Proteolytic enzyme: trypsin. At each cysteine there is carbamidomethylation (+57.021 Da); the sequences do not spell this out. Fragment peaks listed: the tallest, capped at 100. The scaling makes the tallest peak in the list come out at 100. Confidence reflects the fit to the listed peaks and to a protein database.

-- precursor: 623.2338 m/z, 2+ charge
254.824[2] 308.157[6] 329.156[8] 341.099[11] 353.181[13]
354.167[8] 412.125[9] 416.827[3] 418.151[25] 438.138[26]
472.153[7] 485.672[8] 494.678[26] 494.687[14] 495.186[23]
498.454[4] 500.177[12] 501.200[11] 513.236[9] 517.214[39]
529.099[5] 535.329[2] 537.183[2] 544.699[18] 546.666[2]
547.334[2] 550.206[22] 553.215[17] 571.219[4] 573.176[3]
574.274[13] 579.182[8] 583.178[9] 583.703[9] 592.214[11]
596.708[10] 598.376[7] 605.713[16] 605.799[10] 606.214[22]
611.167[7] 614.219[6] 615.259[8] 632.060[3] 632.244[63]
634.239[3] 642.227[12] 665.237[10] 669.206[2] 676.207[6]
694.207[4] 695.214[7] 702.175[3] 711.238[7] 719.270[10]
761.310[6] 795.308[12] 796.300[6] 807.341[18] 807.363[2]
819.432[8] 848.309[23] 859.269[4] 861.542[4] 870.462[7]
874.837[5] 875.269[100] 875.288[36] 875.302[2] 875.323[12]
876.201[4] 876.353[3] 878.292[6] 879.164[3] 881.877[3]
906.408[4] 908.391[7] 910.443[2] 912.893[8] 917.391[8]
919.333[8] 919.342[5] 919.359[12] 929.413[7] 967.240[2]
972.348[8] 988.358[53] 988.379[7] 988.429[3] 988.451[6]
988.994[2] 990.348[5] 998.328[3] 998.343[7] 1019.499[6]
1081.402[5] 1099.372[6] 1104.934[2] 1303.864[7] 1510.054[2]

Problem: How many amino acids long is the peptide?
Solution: Residues: 8.

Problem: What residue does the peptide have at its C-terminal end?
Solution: Arginine (R).

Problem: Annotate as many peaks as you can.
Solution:
| m/z | ion |
|---|---|
| 418.15 | y2 +Y[Phospho]R |
| 517.21 | y3 +V |
| 632.24 | y4 +D |
| 875.27 | y5 +Y[Phospho] |
| 438.14 | y5^2+ |
| 988.36 | y6 +I |
| 494.68 | y6^2+ |
| 614.22 | b4 |
| 485.67 | y6-H2O^2+ |
| 1099.37 | y7-NH3 |
| 353.18 | b3-H2O |
| 354.17 | b3-NH3 |
| 711.24 | b5-H2O |

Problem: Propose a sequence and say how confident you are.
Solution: {"EQIY[Phospho]DVY[Phospho]R": "99%"}